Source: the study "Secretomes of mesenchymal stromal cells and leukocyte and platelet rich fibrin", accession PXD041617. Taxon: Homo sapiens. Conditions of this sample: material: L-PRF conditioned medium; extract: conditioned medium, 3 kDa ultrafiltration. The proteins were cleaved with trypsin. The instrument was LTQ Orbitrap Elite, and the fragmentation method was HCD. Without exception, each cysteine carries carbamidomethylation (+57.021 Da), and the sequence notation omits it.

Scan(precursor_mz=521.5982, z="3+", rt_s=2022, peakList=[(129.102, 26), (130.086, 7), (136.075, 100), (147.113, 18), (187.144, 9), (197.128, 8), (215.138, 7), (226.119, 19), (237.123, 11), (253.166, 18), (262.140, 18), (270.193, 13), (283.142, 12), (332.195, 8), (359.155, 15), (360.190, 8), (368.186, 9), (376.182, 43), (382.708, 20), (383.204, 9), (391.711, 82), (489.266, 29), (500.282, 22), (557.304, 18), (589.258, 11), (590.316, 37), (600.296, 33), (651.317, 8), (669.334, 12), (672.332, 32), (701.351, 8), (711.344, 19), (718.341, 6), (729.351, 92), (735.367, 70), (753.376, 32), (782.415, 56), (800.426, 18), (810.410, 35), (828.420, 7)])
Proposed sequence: LRTEGDGVYT(-h2o)LNDK (speculative)
Measured neutral mass: 1561.773 Da
What each peak is: y1-H2O 129.102, y1-NH3 130.086, immonium Y 136.075, y1 147.113, internal T(-h2o)L 197.128, b2-NH3 253.166, y2 262.140, b2 270.193, y3-NH3 359.155, internal YT(-h2o)L 360.190, y6^2 368.186, y3 376.182, y4 489.266, b4 500.282, b5 557.304, b6 672.332, b7-H2O 711.344, y6-NH3 718.341, b7 729.351, y6 735.367, a8 800.426, b8-H2O 810.410, b8 828.420